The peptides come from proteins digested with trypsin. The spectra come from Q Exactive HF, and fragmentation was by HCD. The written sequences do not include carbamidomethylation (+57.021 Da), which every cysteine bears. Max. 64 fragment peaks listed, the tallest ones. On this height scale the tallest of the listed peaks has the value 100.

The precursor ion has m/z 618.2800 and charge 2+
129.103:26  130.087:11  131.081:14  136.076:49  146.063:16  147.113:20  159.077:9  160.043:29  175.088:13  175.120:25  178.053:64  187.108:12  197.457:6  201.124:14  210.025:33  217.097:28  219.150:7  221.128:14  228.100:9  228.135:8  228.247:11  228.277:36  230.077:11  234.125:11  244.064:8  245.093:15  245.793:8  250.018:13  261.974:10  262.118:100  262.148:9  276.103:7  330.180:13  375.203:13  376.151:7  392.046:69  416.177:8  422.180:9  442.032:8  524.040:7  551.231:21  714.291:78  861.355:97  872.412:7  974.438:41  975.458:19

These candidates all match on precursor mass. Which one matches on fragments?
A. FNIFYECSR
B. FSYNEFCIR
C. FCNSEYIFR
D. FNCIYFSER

A - FNIFYECSR.

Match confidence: 99%
Explained peaks: 262.118 b2; 861.355 y6; 714.291 y5; 136.076 imm Y; 974.438 y7; 175.120 y1; 551.231 y4; 245.093 b2-NH3; 375.203 b3; 234.125 a2; 262.148 y2; 422.180 y3; 228.135 internal NI